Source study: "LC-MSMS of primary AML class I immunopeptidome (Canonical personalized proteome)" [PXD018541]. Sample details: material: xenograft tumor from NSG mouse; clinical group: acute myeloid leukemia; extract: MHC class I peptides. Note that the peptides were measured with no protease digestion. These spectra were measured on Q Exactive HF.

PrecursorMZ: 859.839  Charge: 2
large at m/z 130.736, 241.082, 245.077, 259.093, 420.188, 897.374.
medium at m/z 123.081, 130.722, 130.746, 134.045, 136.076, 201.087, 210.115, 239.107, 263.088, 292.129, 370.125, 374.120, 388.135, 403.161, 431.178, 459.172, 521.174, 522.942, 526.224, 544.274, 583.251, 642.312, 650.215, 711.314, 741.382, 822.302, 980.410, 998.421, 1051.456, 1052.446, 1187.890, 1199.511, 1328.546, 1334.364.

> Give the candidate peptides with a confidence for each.
YQQYQDATAEEEED (99%)

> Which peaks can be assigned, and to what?
m/z 245.077: y2-H2O
m/z 259.093: internal EE
m/z 241.082: internal EE-H2O
m/z 420.188: b3
m/z 897.374: b7
m/z 292.129: b2
m/z 134.045: y1
m/z 370.125: internal EEE-H2O
m/z 136.076: Imm-Y
m/z 263.088: y2
m/z 388.135: internal EEE
m/z 459.172: internal AEEE
m/z 980.410: b8-H2O
m/z 201.087: internal AE
m/z 711.314: b5
m/z 431.178: internal TAEE
m/z 822.302: y7
m/z 583.251: b4
m/z 374.120: y3-H2O
m/z 998.421: b8
m/z 1051.456: b9-H2O
m/z 403.161: b3-NH3
m/z 521.174: y4
m/z 650.215: y5

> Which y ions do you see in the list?
y1, y2, y4, y5 and y7.